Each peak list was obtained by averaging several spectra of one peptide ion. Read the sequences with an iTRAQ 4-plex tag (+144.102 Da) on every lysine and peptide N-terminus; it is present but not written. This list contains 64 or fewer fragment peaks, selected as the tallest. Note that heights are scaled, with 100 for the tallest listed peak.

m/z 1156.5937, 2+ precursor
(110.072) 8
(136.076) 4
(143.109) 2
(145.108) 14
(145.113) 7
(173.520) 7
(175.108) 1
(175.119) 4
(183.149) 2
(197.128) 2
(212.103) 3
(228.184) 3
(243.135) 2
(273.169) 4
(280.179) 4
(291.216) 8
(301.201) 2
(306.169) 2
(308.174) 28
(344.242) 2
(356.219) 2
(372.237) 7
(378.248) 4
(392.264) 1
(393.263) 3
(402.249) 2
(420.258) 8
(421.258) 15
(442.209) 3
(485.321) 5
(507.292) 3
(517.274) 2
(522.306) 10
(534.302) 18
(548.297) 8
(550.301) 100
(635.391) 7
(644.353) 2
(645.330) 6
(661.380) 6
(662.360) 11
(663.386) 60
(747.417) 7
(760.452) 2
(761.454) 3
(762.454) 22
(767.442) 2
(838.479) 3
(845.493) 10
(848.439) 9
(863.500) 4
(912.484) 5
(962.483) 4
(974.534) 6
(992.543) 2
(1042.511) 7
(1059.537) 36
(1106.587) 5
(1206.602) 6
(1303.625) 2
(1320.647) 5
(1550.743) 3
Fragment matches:
| m/z | ion |
|---|---|
| 136.08 | imm. Y |
| 145.11 | whole tag |
| 212.10 | int. PN |
| 243.14 | int. IE |
| 280.18 | a1 |
| 308.17 | b1 |
| 356.22 | int. IEI |
| 393.26 | a2 |
| 402.25 | y2-H2O |
| 420.26 | y2 |
| 421.26 | b2 |
| 517.27 | y3-NH3 |
| 522.31 | a3 |
| 534.30 | y3 |
| 550.30 | b3 |
| 635.39 | a4 |
| 644.35 | y4-H2O |
| 645.33 | y4-NH3 |
| 662.36 | y4 |
| 663.39 | b4 |
| 762.45 | b5 |
| 845.49 | b6-H2O |
| 848.44 | y5 |
| 863.50 | b6 |
| 912.48 | int. PNWQNK |
| 962.48 | y6 |
| 974.53 | b7-H2O |
| 992.54 | b7 |
| 1042.51 | y7-NH3 |
| 1059.54 | y7 |
| 1106.59 | b8 |
| 1206.60 | y8 |
| 1303.63 | y9-NH3 |
| 1320.65 | y9 |
| 1550.74 | y11 |
Potential peptides: {"YIEIVTENFPNWQNKE": 0.99}
Modifications: only the fixed ones
Calculated monoisotopic mass: 2311.1728 Da
Bond coverage: 14 of 15
Residues the ladder does not order: K15-E16

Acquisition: Sample source (organism): Plasmodium falciparum. MS/MS fragmentation: HCD.